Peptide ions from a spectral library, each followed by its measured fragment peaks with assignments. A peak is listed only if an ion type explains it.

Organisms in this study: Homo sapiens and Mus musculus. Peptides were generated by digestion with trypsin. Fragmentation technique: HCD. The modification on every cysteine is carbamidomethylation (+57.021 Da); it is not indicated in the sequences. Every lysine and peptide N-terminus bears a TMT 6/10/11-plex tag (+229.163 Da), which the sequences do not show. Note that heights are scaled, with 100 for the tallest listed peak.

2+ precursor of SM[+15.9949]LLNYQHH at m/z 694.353
110.070, Intensität 78 "imm. H" | 136.075, Intensität 19 "imm. Y"
156.076, Intensität 78 "y1" | 230.169, Intensität 100 "whole tag"
275.124, Intensität 37 "y2-H2O" | 289.206, Intensität 7 "a1"
293.134, Intensität 14 "y2" | 317.199, Intensität 8 "b1"
400.238, Intensität 7 "b2-CH4SO" | 464.235, Intensität 8 "b2"
513.322, Intensität 22 "b3-CH4SO" | 577.316, Intensität 16 "b3"
690.399, Intensität 9 "b4" | 740.445, Intensität 53 "b5-CH4SO"
804.441, Intensität 23 "b5" | 903.511, Intensität 21 "b6-CH4SO"
967.505, Intensität 11 "b6" | 1031.563, Intensität 29 "b7-CH4SO"
1095.560, Intensität 10 "b7"
P(correct): 99%

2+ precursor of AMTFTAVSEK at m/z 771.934
120.080, Intensität 3 "imm. F" | 230.170, Intensität 100 "whole tag"
273.212, Intensität 21 "a1" | 301.207, Intensität 35 "b1"
376.276, Intensität 34 "y1" | 404.254, Intensität 10 "a2"
432.249, Intensität 18 "b2" | 505.314, Intensität 14 "y2"
515.289, Intensität 4 "b3-H2O" | 533.297, Intensität 19 "b3"
592.352, Intensität 23 "y3" | 652.370, Intensität 5 "a4"
680.367, Intensität 11 "b4" | 691.421, Intensität 9 "y4"
762.456, Intensität 9 "y5" | 762.932, Intensität 4 "precursor-H2O++"
781.413, Intensität 14 "b5" | 834.435, Intensität 5 "b6-H2O"
852.452, Intensität 18 "b6" | 863.503, Intensität 9 "y6"
951.517, Intensität 13 "b7" | 1010.576, Intensität 4 "y7"
1038.549, Intensität 3 "b8" | 1149.576, Intensität 2 "b9-H2O"
P(correct): 99%

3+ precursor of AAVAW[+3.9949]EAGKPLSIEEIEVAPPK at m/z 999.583
230.170, Intensität 57 "whole tag" | 273.212, Intensität 8 "a1"
285.694, Intensität 3 "y3++" | 301.207, Intensität 14 "b1"
344.249, Intensität 5 "a2" | 372.244, Intensität 25 "b2"
376.275, Intensität 52 "y1" | 443.317, Intensität 6 "a3"
471.312, Intensität 22 "b3" | 473.328, Intensität 29 "y2"
542.349, Intensität 12 "b4" | 552.370, Intensität 5 "y3-H2O"
570.380, Intensität 100 "y3" | 641.417, Intensität 27 "y4"
669.344, Intensität 5 "internal-PLSIEE" | 673.894, Intensität 30 "b9++"
732.421, Intensität 8 "b5" | 740.485, Intensität 4 "y5"
778.963, Intensität 8 "b11++" | 813.470, Intensität 3 "b12-H2O++"
822.477, Intensität 13 "b12++" | 861.464, Intensität 11 "b6"
869.525, Intensität 5 "y6" | 879.017, Intensität 6 "b13++"
932.499, Intensität 6 "b7" | 943.538, Intensität 12 "b14++"
989.522, Intensität 3 "b8" | 1008.061, Intensität 18 "b15++"
1008.563, Intensität 28 "b15++ 13C" | 1064.602, Intensität 10 "b16++"
1129.124, Intensität 12 "b17++" | 1129.625, Intensität 23 "b17++ 13C"
1178.654, Intensität 4 "b18++" | 1179.156, Intensität 7 "b18++ 13C"
1346.774, Intensität 6 "b9"
P(correct): 90%

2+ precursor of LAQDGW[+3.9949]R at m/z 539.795
112.087, Intensität 5 "imm. R-NH3" | 158.092, Intensität 11 "y1-NH3"
175.118, Intensität 51 "y1" | 230.170, Intensität 100 "whole tag"
315.259, Intensität 9 "a1" | 343.254, Intensität 14 "b1"
414.291, Intensität 11 "b2" | 422.214, Intensität 44 "y3"
542.347, Intensität 11 "b3" | 657.376, Intensität 29 "b4"
714.400, Intensität 5 "b5" | 736.333, Intensität 12 "y6"
P(correct): 90%

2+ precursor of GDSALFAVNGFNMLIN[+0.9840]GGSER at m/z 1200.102
120.081, Intensität 2 "imm. F" | 158.092, Intensität 3 "y1-NH3"
175.118, Intensität 15 "y1" | 217.081, Intensität 2 "internal-SE"
230.170, Intensität 14 "whole tag" | 287.135, Intensität 2 "y2-NH3"
287.191, Intensität 3 "b1" | 304.161, Intensität 2 "y2"
319.140, Intensität 2 "internal-NGF" | 359.175, Intensität 2 "internal-NML"
374.168, Intensität 2 "y3-NH3" | 402.218, Intensität 24 "b2"
448.214, Intensität 2 "y4" | 461.254, Intensität 6 "a3"
487.226, Intensität 3 "y5-H2O" | 488.212, Intensität 6 "y5-NH3"
489.249, Intensität 15 "b3" | 505.236, Intensität 100 "y5"
532.292, Intensität 15 "a4" | 542.275, Intensität 2 "b4-H2O"
560.287, Intensität 27 "b4" | 602.252, Intensität 5 "y6-H2O"
603.238, Intensität 8 "y6-NH3" | 620.262, Intensität 29 "y6"
645.375, Intensität 11 "a5" | 673.370, Intensität 29 "b5"
716.323, Intensität 2 "y7-NH3" | 733.346, Intensität 3 "y7"
792.442, Intensität 6 "a6" | 820.437, Intensität 20 "b6"
846.426, Intensität 2 "y8" | 863.475, Intensität 2 "a7"
891.473, Intensität 18 "b7" | 962.543, Intensität 1 "a8"
990.541, Intensität 7 "b8" | 1104.584, Intensität 3 "b9"
1161.603, Intensität 2 "b10" | 1295.602, Intensität 2 "y12"
1296.603, Intensität 2 "y12 13C" | 1409.637, Intensität 2 "y13"
1410.647, Intensität 3 "y13 13C" | 1422.713, Intensität 2 "b12"
1423.712, Intensität 3 "b12 13C" | 1508.717, Intensität 2 "y14"
1509.710, Intensität 2 "y14 13C" | 1579.751, Intensität 1 "y15"
1580.743, Intensität 3 "y15 13C"
P(correct): 99%